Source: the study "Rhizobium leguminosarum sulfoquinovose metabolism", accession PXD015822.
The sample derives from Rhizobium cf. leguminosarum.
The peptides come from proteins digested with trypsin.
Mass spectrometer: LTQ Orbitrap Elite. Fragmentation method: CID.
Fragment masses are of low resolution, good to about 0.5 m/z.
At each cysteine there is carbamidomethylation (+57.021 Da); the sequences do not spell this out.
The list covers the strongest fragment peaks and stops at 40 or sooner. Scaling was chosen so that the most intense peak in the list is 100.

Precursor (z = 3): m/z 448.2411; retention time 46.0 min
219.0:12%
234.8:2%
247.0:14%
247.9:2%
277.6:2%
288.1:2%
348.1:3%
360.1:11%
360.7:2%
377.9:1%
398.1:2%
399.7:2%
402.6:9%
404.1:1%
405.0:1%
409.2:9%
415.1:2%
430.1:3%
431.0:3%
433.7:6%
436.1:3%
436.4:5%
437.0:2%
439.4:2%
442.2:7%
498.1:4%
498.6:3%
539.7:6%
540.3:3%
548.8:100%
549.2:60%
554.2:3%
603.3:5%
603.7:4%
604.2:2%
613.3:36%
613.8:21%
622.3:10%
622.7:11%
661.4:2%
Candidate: VFTEALQHELR [99%]
Mods: none
Theoretical neutral mass: 1341.7041 Da
Explained intensity: 52%
Bond coverage: 5 of 10
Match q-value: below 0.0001
Order not fixed by the main ion series: A5-Q7, H8-R11
Assigned peaks:
a2	219.0
b2	247.0
b3	348.1
y10-H2O+++	409.2
y7++	433.7
y8++	498.1
y9++	548.8
y4	554.2
y10-H2O++	613.3
y10++	622.7